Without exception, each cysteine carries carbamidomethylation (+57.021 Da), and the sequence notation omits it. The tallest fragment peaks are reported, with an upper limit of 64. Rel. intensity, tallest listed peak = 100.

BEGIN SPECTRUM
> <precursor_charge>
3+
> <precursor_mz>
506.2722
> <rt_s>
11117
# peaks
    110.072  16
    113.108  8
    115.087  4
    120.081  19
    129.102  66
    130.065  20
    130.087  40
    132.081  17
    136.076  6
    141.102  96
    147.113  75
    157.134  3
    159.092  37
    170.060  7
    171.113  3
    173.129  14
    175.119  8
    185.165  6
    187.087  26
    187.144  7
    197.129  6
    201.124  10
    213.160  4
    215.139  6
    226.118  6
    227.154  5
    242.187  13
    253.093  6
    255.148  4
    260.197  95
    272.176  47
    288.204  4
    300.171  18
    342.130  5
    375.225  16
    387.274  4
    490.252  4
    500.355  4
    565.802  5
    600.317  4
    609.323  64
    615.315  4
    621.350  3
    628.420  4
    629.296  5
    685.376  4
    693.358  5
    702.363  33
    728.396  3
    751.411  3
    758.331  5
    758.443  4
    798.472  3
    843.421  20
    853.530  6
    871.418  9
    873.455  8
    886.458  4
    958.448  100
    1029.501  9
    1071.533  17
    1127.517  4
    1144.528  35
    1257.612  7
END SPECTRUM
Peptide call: LWSLERELDDLK [near certain]
PTMs: none
Molecular formula: C68H109N17O22
Mass error: +1.0 ppm
Explained intensity: 50%
Neutral mass: 1515.795 Da
Order not shown by the fragments: L4-L8
Fragment matches:
147.113 y1
260.197 y2
375.225 y3
490.252 y4
565.802 y9 2+
609.323 y10 2+
702.363 y11 2+
300.171 b2
1257.612 b10
129.102 y1-H2O
130.087 y1-NH3
242.187 y2-H2O
600.317 y10-H2O 2+
693.358 y11-H2O 2+
272.176 a2
173.129 int. SL-CO
201.124 int. SL
159.092 imm. W

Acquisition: The sample comes from Homo sapiens. Conditions of this sample: material: high-grade serous ovarian tumour tissue; clinical group: high-grade serous ovarian cancer. The protease used was trypsin. Which fragmentation method? HCD.